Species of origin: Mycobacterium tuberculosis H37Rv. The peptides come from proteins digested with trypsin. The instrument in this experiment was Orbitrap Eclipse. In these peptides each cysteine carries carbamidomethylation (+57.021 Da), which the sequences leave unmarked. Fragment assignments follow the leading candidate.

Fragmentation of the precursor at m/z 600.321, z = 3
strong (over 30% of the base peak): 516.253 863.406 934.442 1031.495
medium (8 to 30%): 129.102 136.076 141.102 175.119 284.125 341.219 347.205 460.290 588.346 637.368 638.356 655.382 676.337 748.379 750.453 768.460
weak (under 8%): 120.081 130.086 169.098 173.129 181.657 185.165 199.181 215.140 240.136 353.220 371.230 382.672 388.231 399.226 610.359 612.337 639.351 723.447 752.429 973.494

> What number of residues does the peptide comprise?
It has 16 residues.

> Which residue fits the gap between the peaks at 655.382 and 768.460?
Delta = 113.078; match: leucine or isoleucine (L/I) (residue mass 113.084).

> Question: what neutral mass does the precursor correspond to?
1797.941 Da. Working: subtract the proton mass 1.00728 from the m/z, then multiply by 3.

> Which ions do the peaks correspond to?
| m/z | ion |
|---|---|
| 175.119 | y1 +R |
| 347.205 | y3 +TA |
| 460.290 | y4 +L |
| 588.346 | y5 +Q |
| 748.379 | y6 +C |
| 863.406 | y7 +D |
| 934.442 | y8 +A |
| 1031.495 | y9 +P |
| 516.253 | y9++ |
| 655.382 | b6 |
| 768.460 | b7 +I |
| 240.136 | b2-NH3 |
| 120.081 | b2-H2O++ |
| 637.368 | b6-H2O |
| 638.356 | b6-NH3 |
| 750.453 | b7-H2O |
| 141.102 | internal-PA-CO |
| 169.098 | internal-PA |
| 215.140 | internal-LT |
| 284.125 | internal-PAD |
| 353.220 | internal-KEL-H2O |
| 371.230 | internal-KEL |
| 399.226 | internal-ELGV |

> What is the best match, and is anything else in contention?
- QKELGVIPADCQLTAR 99%

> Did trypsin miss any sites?
The chain stayed uncut after K2, which makes 1.

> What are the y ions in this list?
y1, y3, y4, y5, y6, y7, y8 and y9.